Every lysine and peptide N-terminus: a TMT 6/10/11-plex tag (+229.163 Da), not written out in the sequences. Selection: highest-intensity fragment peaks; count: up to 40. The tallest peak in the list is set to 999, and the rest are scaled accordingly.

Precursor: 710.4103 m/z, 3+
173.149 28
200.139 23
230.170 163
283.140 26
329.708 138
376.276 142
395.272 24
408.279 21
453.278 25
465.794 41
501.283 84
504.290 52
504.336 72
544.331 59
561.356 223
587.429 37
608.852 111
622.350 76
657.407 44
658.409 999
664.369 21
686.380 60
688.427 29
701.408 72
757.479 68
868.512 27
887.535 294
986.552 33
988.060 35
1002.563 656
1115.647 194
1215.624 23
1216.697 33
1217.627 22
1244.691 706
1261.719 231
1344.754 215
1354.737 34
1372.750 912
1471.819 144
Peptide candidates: {"KGQDDLEQVPGQK": 0.99}
Monoisotopic mass: 2128.2097 Da; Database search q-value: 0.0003; Protein match: Translation initiation factor eIF2B subunit gamma (EIF2B3, A0A8C0T4V7); Taxon: Canis lupus; Stretches of unproven order: G2-D4
Peak assignments: cleaved tag 230.170; int(PGQ) 283.140; y4^2+ 329.708; y1 376.276; y2 504.336; y3-17 544.331; y3 561.356; b1 587.429; y4 658.409; y5 757.479; y6-17 868.512; b4 887.535; b5 1002.563; b6 1115.647; a7 1216.697; b7 1244.691; a8 1344.754; b8-18 1354.737; b8 1372.750; b9 1471.819

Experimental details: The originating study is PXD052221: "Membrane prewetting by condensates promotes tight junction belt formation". The biological source of the sample is Canis lupus familiaris. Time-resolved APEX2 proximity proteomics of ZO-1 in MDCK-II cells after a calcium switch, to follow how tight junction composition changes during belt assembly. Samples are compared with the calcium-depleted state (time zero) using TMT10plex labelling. Sample conditions: strain: MDCK-II. Peptides were produced with trypsin as the protease. Instrument for these spectra: Orbitrap Fusion Lumos.